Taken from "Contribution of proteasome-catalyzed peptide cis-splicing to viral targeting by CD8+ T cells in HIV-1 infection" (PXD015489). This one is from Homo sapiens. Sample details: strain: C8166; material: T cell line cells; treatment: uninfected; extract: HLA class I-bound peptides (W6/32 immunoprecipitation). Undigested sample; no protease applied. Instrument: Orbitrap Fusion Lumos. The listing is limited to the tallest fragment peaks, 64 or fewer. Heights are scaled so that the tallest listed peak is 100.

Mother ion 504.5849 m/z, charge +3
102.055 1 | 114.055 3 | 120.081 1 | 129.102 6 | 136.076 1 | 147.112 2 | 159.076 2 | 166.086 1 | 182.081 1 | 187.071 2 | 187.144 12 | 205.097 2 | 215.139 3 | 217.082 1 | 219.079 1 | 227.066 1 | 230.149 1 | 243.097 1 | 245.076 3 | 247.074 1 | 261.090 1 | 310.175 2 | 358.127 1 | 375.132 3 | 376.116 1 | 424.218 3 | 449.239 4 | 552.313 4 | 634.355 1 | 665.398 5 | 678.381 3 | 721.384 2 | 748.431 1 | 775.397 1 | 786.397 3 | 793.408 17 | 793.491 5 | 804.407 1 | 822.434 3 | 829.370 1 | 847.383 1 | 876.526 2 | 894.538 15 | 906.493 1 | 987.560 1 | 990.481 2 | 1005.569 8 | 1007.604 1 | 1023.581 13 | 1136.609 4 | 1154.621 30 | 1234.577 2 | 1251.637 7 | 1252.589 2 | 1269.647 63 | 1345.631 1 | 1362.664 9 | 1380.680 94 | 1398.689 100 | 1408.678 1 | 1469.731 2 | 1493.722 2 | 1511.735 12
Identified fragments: 147.112: y1 +K, 310.175: y2 +Y, 424.218: y3 +N, 552.313: y4 +K, 665.398: y5 +I, 793.491: y6 +K, 894.538: y7 +T, 1023.581: y8 +E, 1154.621: y9 +M, 1269.647: y10 +D, 1398.689: y11 +E, 114.055: b1 +[+42.0106]-A, 243.097: b2 +E, 358.127: b3 +D, 129.102: y1-H2O, 876.526: y7-H2O, 1005.569: y8-H2O, 1136.609: y9-H2O, 1251.637: y10-H2O, 1380.680: y11-H2O, 1511.735: precursor, 217.082: int ED-CO, 219.079: int DM-CO, 227.066: int ED-H2O, 230.149: int TK, 245.076: int ED, 247.074: int DM, 261.090: int ME, 376.116: int EDM, 102.055: E immonium, 136.076: Y immonium
Possible peptides: {"[+42.0106]-AEDMETKIKNYK": "99%"}
Monoisotopic mass: 1510.7337 Da
Precursor mass error: -0.6 ppm
Cleavages seen: 11 of 11
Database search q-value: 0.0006
Species: Homo sapiens